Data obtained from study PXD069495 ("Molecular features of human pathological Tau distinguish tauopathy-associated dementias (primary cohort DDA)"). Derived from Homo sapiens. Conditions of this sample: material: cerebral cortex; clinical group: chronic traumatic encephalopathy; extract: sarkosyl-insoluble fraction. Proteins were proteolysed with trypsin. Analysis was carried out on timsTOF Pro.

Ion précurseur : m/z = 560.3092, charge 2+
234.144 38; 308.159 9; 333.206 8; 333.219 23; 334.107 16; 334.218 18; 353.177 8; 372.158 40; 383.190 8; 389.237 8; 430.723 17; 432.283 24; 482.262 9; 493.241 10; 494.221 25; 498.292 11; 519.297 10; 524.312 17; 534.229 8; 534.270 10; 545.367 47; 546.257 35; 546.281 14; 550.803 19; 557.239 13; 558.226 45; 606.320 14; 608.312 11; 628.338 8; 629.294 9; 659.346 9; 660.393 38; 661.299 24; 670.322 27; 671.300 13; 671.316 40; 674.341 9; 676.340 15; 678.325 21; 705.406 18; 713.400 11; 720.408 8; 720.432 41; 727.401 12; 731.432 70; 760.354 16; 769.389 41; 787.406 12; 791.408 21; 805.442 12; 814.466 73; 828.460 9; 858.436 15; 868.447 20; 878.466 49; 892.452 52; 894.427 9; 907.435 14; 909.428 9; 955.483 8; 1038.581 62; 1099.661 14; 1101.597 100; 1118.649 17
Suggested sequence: QLM(ox)ADLVVSK
Confidence: very strong
Alternatives: -
PTMs: oxidation on M3 | Monoisotopic mass: 1118.6005 Da | Mass error: +2.9 ppm | Explained intensity: 37% | Cleavages seen: 7 of 9
Peaks accounted for: 814.466 y8-64, 731.432 y7, 878.466 y8, 545.367 y5, 558.226 b5-17, 769.389 b7-18, 372.158 b3-17, 234.144 y2, 660.393 y6, 670.322 b6-18, 432.283 y4, 334.107 int. M(ox)AD, 557.239 b5-18, 787.406 b7